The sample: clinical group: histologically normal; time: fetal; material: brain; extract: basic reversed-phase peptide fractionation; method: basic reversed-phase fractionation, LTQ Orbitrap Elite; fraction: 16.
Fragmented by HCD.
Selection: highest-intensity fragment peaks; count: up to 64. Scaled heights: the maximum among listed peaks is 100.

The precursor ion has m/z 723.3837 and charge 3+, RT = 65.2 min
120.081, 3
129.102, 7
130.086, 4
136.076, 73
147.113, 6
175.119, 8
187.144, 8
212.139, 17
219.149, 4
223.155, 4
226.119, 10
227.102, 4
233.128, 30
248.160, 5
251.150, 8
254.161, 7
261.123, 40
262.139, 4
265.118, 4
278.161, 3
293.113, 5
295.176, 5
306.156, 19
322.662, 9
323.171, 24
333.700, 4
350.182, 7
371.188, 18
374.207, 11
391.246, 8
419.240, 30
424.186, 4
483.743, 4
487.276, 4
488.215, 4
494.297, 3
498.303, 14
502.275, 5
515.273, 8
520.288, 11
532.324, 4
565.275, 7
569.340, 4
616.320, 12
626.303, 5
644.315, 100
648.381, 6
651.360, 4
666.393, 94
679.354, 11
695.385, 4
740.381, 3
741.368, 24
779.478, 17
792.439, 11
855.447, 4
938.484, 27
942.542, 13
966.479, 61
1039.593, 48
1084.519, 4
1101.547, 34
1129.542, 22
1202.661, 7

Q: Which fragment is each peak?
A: y1 at 147.113; y2 at 248.160; y4 at 498.303; y5 at 569.340; y6 at 666.393; y6^2 at 333.700; y7 at 779.478; y8 at 942.542; y9 at 1039.593; y10 at 1202.661; b2 at 254.161; b4 at 515.273; b5 at 644.315; b5^2 at 322.662; b6 at 741.368; b6^2 at 371.188; b8 at 966.479; b8^2 at 483.743; b9 at 1129.542; b9^2 at 565.275; y1-H2O at 129.102; y1-NH3 at 130.086; y6-H2O at 648.381; b5-H2O at 626.303; a4 at 487.276; a5 at 616.320; a8 at 938.484; a9 at 1101.547; internal HI-CO at 223.155; internal PQ at 226.119; internal EP at 227.102; internal YP-CO at 233.128; internal HI at 251.150; internal YP at 261.123; internal PAH at 306.156; internal PPQ at 323.171; internal PYI at 374.207; internal IPAH at 419.240; internal YPY at 424.186; internal PNFE at 488.215; internal PAHIT at 520.288; internal PYIPAH at 679.354; imm(F) at 120.081; imm(Y) at 136.076

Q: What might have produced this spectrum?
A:
1. RPNFEPPQYPYIPAHITK [99%]

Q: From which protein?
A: Cleavage and polyadenylation specificity factor subunit 5 (NUDT21, O43809), residues 150 to 167.

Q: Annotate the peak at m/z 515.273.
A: The peak at m/z 515.273 comes from b4, that is, the first 4 residues (RPNF), charge 1+.